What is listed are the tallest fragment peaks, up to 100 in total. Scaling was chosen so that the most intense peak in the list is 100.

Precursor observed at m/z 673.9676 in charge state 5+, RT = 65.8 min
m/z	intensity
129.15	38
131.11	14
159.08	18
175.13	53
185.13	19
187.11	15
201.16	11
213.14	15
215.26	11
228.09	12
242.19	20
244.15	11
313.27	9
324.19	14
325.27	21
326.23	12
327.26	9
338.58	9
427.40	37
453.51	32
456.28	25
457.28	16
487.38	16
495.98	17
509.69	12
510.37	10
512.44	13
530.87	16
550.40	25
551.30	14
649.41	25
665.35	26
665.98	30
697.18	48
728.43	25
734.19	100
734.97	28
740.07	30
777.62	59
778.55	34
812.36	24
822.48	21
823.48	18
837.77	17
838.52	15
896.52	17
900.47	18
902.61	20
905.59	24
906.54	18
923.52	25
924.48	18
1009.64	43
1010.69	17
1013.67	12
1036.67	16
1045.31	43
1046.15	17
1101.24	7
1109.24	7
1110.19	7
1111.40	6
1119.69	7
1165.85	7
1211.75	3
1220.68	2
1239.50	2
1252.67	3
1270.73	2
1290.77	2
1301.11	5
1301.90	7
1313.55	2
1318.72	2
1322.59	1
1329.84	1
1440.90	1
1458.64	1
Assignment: HWIISGQTLLQASQQDLEKELGIKHSLHR
Probability: 98%
Modified residues: none | Molecular formula: C149H241N45O44 | Precursor error: +0.4 ppm | Intensity explained: 38% | Backbone bonds with an ion: 13 of 28 | Neutral mass: 3364.802 Da | Order not shown by the fragments: H1-W2, S5-Q7, S13-E20, L21-K24, L27-H28
Marked peaks:
- Imm-W, 159.08
- y1, 175.13
- y3^2, 213.14
- b2, 324.19
- y5^2, 325.27
- y4, 512.44
- y9^2, 530.87
- b4, 550.40
- y5, 649.41
- y18^3, 697.18
- y19^3, 740.07
- y6 or y20^3, 777.62
- b7, 822.48
- b8-H2O, 905.59
- b8, 923.52
- b8 M+1, 924.48
- y17^2, 1009.64
- b9, 1036.67
- y18^2, 1045.31
- y19^2, 1109.24
- y20^2, 1165.85

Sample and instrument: The origin of the sample is Mus musculus. enzyme=trypsin. Spectra were acquired by HCD fragmentation; the instrument was Orbitrap Fusion. MS2 resolution: low (0.5 m/z tolerance).